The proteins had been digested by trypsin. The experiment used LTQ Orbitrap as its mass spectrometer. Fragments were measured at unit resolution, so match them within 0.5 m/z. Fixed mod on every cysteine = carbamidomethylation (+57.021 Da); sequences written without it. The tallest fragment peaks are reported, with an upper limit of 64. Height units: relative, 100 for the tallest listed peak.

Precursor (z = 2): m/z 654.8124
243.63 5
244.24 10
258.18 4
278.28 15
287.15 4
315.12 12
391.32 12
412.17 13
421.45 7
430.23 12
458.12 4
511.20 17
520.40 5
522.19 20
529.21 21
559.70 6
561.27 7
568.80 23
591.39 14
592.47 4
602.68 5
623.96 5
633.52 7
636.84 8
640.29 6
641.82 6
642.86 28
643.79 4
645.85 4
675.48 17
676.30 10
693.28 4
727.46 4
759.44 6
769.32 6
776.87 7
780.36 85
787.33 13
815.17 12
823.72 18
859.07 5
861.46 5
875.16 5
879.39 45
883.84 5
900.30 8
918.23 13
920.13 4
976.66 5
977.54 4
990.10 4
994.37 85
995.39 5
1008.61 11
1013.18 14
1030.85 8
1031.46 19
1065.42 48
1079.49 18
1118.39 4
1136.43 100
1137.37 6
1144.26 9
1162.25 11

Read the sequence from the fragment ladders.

The neutral mass is 1307.610 Da for the 2+ precursor at m/z 654.8124.

y series, read from the C-terminus, starting from water plus a proton (19.018):
y2 278.28: +259.26 = possibly C(+57.02) + V, or K/Q + M (order not shown)
y3 391.32: +113.04 = L/I
y4 522.19: +130.87 = M
y6 780.36: +258.17 = a gap consistent with E + E
y7 879.39: +99.03 = V
y8 994.37: +114.98 = D
y9 1065.42: +71.05 = A
y10 1136.43: +71.01 = A
From: last y ion; to: whole peptide (MH+); difference: 172.19 = possibly A + T, or D + G (order not shown)

b series, read from the N-terminus, beginning at a proton (1.007):
b? 244.24: +243.23 = possibly D + K/Q, or E + N, or G + W, or R + S (order not shown)
b? 315.12: +70.88 = A
b? 430.23: +115.11 = D
b? 529.21: +98.98 = V
b? 787.33: +258.12 = a gap consistent with E + E
b? 918.23: +130.90 = M
b? 1031.46: +113.23 = L/I
Beyond the last b ion, up to the whole peptide (MH+, less water): 259.15 = possibly C(+57.02) + V, or K/Q + M (order not shown)

What the steps support is [172.19]AADV[258.12]ML[259.26]; they leave the rest open. L = Leu or Ile.

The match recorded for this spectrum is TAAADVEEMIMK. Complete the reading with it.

172.19 Da is TA, whose residues add up to 172.085.
258.12 Da is EE, whose residues add up to 258.085.
259.26 Da is MK, whose residues add up to 259.135.
The whole peptide comes to 1307.610 Da, against 1307.610 measured.

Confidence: 99%
Annotated peaks:
b3: 244.24
y2: 278.28
a4: 287.15
b4: 315.12
y3: 391.32
b5-H2O: 412.17
b5: 430.23
b6-H2O: 511.20
y4: 522.19
b6: 529.21
y10 2+: 568.80
b7-H2O: 640.29
p-H2O 2+: 645.85
b8-H2O: 769.32
y6: 780.36
b8: 787.33
y7-H2O: 861.46
y7: 879.39
b9-H2O: 900.30
b9: 918.23
y8: 994.37
y8 13C: 995.39
b10: 1031.46
y9: 1065.42
y10-H2O: 1118.39
y10: 1136.43
y10 13C: 1137.37